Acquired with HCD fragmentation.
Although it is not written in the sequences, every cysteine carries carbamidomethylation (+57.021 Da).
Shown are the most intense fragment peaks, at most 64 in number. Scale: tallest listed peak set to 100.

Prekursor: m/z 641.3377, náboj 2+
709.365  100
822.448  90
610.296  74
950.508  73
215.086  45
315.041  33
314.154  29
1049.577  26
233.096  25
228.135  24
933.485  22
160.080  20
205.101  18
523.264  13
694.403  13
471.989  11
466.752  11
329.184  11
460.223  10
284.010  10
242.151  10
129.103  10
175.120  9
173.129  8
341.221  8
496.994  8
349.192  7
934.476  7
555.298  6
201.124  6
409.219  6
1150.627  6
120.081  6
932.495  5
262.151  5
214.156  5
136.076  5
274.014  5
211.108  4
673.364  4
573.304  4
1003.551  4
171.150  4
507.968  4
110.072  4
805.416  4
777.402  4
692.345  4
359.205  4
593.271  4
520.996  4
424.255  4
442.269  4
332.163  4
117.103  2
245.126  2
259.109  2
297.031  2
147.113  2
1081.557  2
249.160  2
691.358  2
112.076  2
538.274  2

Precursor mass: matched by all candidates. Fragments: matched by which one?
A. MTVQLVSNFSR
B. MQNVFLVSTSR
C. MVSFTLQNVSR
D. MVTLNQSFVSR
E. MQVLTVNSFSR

Candidate A, MTVQLVSNFSR. Matches among the b and y ions: 14 for A, 3 for B, 3 for C, 5 for D and 7 for E.

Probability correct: 99%
Peak labels: 120.081 -> imm(F), 173.129 -> internal-TV-CO, 175.120 -> y1, 201.124 -> internal-TV, 205.101 -> a2, 214.156 -> internal-QL-CO, 215.086 -> b2-H2O, 228.135 -> internal-VQ, 233.096 -> b2, 242.151 -> internal-QL, 245.126 -> y2-NH3, 262.151 -> y2, 314.154 -> b3-H2O, 329.184 -> internal-TVQ, 332.163 -> b3, 341.221 -> internal-VQL, 409.219 -> y3, 442.269 -> internal-TVQL, 460.223 -> b4, 466.752 -> y8-H2O²⁺, 523.264 -> y4, 555.298 -> b5-H2O, 573.304 -> b5, 593.271 -> y5-NH3, 610.296 -> y5, 691.358 -> y6-H2O, 709.365 -> y6, 805.416 -> y7-NH3, 822.448 -> y7, 932.495 -> y8-H2O, 933.485 -> y8-NH3, 950.508 -> y8, 1049.577 -> y9, 1150.627 -> y10